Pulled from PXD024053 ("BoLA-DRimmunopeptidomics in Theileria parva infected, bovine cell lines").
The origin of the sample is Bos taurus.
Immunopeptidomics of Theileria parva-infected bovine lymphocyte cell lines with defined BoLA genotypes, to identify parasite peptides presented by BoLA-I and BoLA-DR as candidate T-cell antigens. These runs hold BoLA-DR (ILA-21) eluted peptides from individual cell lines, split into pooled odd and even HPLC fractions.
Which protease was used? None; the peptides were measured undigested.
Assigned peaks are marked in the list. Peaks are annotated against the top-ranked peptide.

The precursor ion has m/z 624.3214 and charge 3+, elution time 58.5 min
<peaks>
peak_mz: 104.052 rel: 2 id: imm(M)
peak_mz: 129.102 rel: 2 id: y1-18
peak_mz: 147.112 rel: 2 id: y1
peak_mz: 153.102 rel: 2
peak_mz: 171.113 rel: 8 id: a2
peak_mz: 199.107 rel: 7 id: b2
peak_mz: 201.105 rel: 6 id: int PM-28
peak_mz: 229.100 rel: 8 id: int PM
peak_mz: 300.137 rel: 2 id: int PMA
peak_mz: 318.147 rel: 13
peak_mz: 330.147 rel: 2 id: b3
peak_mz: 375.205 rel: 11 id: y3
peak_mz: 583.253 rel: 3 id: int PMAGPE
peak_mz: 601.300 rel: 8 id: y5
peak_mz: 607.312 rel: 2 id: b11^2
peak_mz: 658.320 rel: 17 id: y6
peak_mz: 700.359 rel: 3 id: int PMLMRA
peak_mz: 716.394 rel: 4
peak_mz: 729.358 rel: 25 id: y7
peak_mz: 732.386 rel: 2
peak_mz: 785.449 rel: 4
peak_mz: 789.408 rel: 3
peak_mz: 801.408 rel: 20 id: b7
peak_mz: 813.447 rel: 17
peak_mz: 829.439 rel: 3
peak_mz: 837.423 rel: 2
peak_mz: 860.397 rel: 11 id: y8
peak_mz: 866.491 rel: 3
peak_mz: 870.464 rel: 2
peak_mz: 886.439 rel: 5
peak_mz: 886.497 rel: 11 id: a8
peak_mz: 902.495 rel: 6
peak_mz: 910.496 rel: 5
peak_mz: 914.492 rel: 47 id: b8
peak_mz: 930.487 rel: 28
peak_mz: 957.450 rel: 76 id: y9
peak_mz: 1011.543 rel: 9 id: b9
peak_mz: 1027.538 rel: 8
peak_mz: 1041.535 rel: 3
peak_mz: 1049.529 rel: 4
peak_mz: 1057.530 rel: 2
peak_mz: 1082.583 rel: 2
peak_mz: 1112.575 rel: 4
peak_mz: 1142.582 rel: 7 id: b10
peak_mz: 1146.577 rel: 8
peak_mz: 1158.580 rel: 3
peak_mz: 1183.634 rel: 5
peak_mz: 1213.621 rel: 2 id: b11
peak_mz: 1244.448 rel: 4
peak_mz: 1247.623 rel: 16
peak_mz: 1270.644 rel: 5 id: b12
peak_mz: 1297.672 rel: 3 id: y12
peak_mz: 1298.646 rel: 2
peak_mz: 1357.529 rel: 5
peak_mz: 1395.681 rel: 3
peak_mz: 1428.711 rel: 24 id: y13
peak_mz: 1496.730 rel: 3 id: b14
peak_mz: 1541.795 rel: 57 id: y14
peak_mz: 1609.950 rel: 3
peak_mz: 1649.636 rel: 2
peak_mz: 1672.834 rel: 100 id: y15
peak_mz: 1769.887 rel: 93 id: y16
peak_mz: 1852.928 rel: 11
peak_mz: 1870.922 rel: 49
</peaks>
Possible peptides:
#1 TPMLMRALPMAGPEPMK | confident, 99%
PTMs: none
Molecular formula: C81H139N21O21S4
Calculated mass: 1869.9337 Da
Precursor error: +4.6 ppm
Intensity explained: 71%
Backbone bonds with an ion: 13 of 16
Observed mass: 1869.942 Da
Residues the ladder does not order: R6-A7, P13-E14, P15-M16